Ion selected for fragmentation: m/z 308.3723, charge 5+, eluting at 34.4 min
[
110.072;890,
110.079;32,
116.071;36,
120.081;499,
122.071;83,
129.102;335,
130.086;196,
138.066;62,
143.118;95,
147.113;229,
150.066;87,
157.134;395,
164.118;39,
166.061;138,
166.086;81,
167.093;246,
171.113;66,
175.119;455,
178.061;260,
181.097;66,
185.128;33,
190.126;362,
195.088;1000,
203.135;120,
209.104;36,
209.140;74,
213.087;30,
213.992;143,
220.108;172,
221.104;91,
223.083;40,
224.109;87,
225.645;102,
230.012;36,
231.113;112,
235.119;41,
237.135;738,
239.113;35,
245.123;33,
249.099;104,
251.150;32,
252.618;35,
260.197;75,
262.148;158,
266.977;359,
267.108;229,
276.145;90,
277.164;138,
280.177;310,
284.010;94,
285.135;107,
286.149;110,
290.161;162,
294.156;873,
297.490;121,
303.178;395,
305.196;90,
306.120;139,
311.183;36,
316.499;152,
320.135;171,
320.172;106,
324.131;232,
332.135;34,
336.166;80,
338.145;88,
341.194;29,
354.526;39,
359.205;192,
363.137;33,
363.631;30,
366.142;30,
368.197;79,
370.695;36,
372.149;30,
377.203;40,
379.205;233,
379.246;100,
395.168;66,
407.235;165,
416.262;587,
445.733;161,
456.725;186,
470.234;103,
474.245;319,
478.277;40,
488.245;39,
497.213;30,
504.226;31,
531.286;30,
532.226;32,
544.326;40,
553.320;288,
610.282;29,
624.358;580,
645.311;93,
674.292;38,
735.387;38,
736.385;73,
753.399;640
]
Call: VHGLALGHEAHLQR (0.99)
Modifications: none
Backbone bonds with an ion: 11 of 13
From protein: EMILIN-3 (EMILIN3, Q9NT22)
Explained peaks: 110.072 imm(H); 143.118 int GL-CO; 157.134 int LA-CO; 167.093 int HG-CO; 171.113 int GL; 175.119 y(1); 185.128 int LA; 195.088 int HG; 209.104 int AH; 209.140 a(2); 237.135 b(2); 239.113 int HE-CO; 249.099 int HE-H2O; 251.150 int HL; 267.108 int HE; 276.145 b(3)-H2O; 277.164 y(4)++; 286.149 y(2)-NH3; 294.156 b(3); 297.490 y(7)+++; 303.178 y(2); 306.120 int GHE-H2O; 316.499 y(8)+++; 320.135 int HEA-H2O; 324.131 int GHE; 338.145 int HEA; 368.197 y(6)-H2O++; 377.203 y(6)++; 395.168 int GHEA; 416.262 y(3); 445.733 y(7)++; 474.245 y(8)++; 478.277 b(5); 553.320 y(4); 624.358 y(5); 735.387 y(6)-H2O; 753.399 y(6)

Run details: Sample organism: Homo sapiens. The peptides come from proteins digested with trypsin. The fragments were produced by HCD.